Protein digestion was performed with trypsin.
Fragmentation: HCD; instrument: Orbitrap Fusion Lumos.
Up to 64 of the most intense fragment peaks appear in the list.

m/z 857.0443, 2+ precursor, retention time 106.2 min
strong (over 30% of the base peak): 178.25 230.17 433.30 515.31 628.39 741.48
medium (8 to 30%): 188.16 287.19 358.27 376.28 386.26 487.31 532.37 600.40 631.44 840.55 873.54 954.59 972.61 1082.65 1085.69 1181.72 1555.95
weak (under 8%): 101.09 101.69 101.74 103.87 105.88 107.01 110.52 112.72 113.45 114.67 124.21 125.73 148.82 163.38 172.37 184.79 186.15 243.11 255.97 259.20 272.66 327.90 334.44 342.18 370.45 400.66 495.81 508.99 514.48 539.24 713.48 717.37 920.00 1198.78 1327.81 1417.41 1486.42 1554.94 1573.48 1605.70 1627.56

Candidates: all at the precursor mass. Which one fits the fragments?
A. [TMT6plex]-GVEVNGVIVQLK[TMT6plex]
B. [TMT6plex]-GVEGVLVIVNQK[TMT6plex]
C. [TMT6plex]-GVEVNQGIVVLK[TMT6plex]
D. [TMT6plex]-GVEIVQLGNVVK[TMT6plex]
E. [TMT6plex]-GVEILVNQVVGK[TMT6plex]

E fits best. The matched b and y ions number 6 for A, 6 for B, 6 for C, 8 for D and 18 for E.

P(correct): 0.99
Annotation: 230.17 is tag ion; 243.11 is NQ internal; 259.20 is a1; 287.19 is b1; 342.18 is VNQ internal; 358.27 is a2; 376.28 is y1; 386.26 is b2; 433.30 is y2; 487.31 is a3; 515.31 is b3; 532.37 is y3; 600.40 is a4; 628.39 is b4; 631.44 is y4; 713.48 is a5; 741.48 is b5; 840.55 is b6; 873.54 is y6; 954.59 is b7; 972.61 is y7; 1082.65 is b8; 1085.69 is y8; 1181.72 is b9; 1198.78 is y9; 1327.81 is y10